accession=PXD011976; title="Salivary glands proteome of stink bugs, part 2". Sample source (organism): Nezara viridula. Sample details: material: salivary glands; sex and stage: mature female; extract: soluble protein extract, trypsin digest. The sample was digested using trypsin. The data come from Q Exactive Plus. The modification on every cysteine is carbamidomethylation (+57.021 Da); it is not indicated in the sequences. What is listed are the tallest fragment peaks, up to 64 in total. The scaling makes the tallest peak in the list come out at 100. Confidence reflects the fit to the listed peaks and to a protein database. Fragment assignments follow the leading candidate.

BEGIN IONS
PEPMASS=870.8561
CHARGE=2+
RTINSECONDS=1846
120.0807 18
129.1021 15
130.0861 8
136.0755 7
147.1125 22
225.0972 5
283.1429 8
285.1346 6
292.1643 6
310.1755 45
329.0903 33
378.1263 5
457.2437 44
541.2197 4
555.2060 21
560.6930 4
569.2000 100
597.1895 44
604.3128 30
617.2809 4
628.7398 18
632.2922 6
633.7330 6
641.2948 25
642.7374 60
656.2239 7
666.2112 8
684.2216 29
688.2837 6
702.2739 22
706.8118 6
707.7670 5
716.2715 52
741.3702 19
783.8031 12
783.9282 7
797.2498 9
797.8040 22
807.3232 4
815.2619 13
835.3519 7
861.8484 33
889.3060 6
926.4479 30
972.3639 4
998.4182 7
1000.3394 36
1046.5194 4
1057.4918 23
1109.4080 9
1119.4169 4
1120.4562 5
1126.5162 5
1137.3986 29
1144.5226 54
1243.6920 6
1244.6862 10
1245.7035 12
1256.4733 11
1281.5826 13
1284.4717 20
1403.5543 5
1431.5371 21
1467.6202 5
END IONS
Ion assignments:
  147.1125 y1+
  310.1755 y2+
  457.2437 y3+
  604.3128 y4+
  741.3702 y5+
  926.4479 y7+
  1057.4918 y8+
  1144.5226 y9+
  1281.5826 y10+
  641.2948 y10++
  706.8118 y11++
  329.0903 b3+
  597.1895 b5+
  684.2216 b6+
  815.2619 b7+
  1000.3394 b9+
  1137.3986 b10+
  569.2000 b10++
  1284.4717 b11+
  642.7374 b11++
  1431.5371 b12+
  716.2715 b12++
  797.8040 b13++
  129.1021 y1-H2O+
  130.0861 y1-NH3+
  292.1643 y2-H2O+
  1126.5162 y9-H2O+
  632.2922 y10-H2O++
  666.2112 b6-H2O+
  797.2498 b7-H2O+
  560.6930 b10-NH3++
  633.7330 b11-H2O++
  656.2239 a6+
  1109.4080 a10+
  1256.4733 a11+
  861.8484 precursor-H2O++
  225.0972 internal HS
  285.1346 internal HF
  120.0807 imm F
  136.0755 imm Y
ID: [Gln->pyro-Glu]-QGCMHSMGQHFFYK [almost certain, 99%]
Modifications: cyclisation to pyroglutamate on the N-terminus
Error: -1.7 ppm
Intensity explained: 83%
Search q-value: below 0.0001
Protein match: Uncharacterized protein (NEZAVI_LOCUS6971, A0A9P0H836)
Location: 205-218
Organism: Nezara viridula
Residues whose order the peaks leave open: Q1-C3, G8-Q9